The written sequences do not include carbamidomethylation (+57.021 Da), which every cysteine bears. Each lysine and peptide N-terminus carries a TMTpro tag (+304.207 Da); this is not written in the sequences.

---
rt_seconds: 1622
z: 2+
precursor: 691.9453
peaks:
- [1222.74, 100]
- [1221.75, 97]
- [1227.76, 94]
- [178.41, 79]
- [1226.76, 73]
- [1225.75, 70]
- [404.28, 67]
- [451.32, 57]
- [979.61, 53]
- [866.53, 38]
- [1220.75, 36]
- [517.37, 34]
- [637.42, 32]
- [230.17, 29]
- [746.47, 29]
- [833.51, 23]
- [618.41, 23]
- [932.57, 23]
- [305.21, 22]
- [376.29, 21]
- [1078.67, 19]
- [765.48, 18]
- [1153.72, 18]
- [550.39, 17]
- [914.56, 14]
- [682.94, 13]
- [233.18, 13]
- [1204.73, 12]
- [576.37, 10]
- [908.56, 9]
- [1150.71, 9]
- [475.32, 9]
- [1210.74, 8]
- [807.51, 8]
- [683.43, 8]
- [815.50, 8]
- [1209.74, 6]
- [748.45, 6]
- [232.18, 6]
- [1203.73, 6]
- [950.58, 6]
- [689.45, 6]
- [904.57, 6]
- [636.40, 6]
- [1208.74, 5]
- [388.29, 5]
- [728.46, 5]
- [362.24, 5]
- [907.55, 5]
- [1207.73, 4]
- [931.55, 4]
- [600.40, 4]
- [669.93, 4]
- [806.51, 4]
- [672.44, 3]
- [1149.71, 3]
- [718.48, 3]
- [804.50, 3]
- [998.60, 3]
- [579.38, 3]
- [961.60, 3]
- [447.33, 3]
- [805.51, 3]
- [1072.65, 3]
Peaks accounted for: y1 +K (451.32) | y2 +V (550.39) | y3 +S (637.42) | y4 +Q (765.48) | y5 +T (866.53) | y6 +L (979.61) | b1 +V (404.28) | b2 +L (517.37) | b3 +T (618.41) | b4 +Q (746.47) | b5 +S (833.51) | b6 +V (932.57) | y4-NH3 (748.45) | y6-H2O (961.60) | b3-H2O (600.40) | b4-H2O (728.46) | b5-H2O (815.50) | b6-H2O (914.56) | a1 (376.29) | a4 (718.48) | a5 (805.51) | a6 (904.57) | prec-H2O(2+) (682.94) | prec-NH3(2+) (683.43) | whole tag (305.21)
Interpretation: VLTQSVK (prob. 99%)
Molecular formula: C50[13C]14H113N11[15N]4O17
Bond coverage: 6 of 6
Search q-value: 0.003
Protein match: Small nuclear ribonucleoprotein Sm D2 (SNRPD2, P62316)
Protein's organism: Homo sapiens
Measured neutral mass: 1381.876 Da

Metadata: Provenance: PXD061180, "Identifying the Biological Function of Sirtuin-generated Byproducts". Biological source: Homo sapiens. Conditions of this sample: strain: HCT116; material: cell lysate; extract: soluble fraction after 48-58 °C heat gradient; multiplexed treatments: water control, O-acetyl-ADP-ribose, ADP-ribose, nicotinamide, NAD, AMP (1 mM each). The proteins had been digested by trypsin. Which instrument and fragmentation? Orbitrap Fusion Lumos and HCD.